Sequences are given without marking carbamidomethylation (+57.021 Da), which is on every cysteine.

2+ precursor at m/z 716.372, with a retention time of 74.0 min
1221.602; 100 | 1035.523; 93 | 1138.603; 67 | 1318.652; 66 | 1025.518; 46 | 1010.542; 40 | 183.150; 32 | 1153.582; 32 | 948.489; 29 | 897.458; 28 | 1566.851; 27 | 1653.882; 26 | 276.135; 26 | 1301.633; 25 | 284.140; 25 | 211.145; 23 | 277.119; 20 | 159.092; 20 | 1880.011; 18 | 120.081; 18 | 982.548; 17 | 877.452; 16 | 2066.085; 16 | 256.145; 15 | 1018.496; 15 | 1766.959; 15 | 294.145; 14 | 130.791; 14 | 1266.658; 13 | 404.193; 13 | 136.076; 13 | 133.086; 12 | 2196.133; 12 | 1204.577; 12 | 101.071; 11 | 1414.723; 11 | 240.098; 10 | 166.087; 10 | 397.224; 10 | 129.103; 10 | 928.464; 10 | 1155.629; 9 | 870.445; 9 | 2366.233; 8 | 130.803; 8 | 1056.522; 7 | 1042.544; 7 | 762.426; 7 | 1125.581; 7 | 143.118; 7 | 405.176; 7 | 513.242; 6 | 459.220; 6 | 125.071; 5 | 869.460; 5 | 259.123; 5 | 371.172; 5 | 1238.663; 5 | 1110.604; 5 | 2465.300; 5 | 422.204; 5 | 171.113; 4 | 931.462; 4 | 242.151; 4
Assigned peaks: immonium Q 101.07; immonium F 120.08; immonium W 159.09; y1 166.09; a2 183.15; b2 211.15; int. IQ 242.15; int. PW-28 256.15; y2-18 276.14; y2-17 277.12; int. PW 284.14; y2 294.15; int. PWS 371.17; b3 397.22; y3-18 404.19; y3-17 405.18; y3 422.20; y6 762.43; a8 869.46; y7 877.45; b8 897.46; y8-17 931.46; y8 948.49; a9 982.55; b9 1010.54; y9-17 1018.50; y9 1035.52; a10 1110.60; b10 1138.60; y10-17 1204.58; y10 1221.60; a11 1238.66; b11 1266.66; y11-17 1301.63; y11 1318.65
Putative IDs:
#1 LPWSADRAIQQF	very strong
Modified residues: none; Calculated monoisotopic mass: 1430.7306 Da; Bonds covered: 10 of 11; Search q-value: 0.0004

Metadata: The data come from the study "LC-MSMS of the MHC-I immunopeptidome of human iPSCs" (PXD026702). Taxon: Homo sapiens. Digestion enzyme: none used. Data acquired on Q Exactive HF.